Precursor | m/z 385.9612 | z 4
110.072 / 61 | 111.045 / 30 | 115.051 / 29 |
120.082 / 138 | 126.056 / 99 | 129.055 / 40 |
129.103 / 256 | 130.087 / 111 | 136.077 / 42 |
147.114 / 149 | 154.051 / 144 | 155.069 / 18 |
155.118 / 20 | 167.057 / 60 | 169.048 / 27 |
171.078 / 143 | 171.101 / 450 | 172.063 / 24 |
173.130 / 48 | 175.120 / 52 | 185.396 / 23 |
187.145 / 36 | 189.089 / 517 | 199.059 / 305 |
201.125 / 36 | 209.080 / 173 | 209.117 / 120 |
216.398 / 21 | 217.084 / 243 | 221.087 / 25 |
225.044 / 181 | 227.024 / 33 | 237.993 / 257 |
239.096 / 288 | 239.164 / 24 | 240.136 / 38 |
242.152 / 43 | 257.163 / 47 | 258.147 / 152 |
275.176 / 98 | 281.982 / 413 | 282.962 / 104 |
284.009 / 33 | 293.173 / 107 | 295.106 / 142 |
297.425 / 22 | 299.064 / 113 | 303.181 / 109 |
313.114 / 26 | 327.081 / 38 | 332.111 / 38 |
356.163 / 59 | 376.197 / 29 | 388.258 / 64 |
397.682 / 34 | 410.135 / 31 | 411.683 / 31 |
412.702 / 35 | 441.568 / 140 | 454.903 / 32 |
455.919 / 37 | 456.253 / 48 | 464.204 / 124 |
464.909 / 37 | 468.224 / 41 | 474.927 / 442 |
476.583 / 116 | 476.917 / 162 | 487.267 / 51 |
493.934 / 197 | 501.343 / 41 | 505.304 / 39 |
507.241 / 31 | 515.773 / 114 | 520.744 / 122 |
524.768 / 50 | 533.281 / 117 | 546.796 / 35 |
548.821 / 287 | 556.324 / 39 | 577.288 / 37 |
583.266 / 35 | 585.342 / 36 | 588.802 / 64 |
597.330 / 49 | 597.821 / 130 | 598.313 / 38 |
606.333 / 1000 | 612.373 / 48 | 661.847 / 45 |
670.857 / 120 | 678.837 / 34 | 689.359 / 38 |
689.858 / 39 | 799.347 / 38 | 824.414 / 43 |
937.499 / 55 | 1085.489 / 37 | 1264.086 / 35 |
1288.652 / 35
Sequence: LSEDSSRHQLLQK
Assignment confidence: almost certain
Precursor error: +9.8 ppm
Share of listed intensity explained: 32%
Backbone bonds with an ion: 9 of 12
Source protein: Protein Mis18-alpha (MIS18A, Q9NYP9)
Location: 35-47
Peak annotations:
m/z 606.333: y10++
m/z 548.821: y9++
m/z 129.103: y1-H2O
m/z 476.917: y12+++ 13C
m/z 258.147: y2-NH3
m/z 147.114: y1
m/z 597.821: y10-NH3++
m/z 520.744: b9++
m/z 670.857: y11++
m/z 476.583: y12+++
m/z 130.087: y1-NH3
m/z 275.176: y2
m/z 388.258: y3
m/z 110.072: immonium H
m/z 597.330: y10-H2O++
m/z 612.373: y5-NH3
m/z 173.130: a2
m/z 257.163: y2-H2O
m/z 661.847: y11-H2O++
m/z 501.343: y4
m/z 505.304: y8++
m/z 332.111: internal SED
m/z 577.288: b10++
m/z 201.125: b2

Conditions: The sample analysed here came from Homo sapiens. The enzyme used for digestion was trypsin. Which fragmentation method? HCD.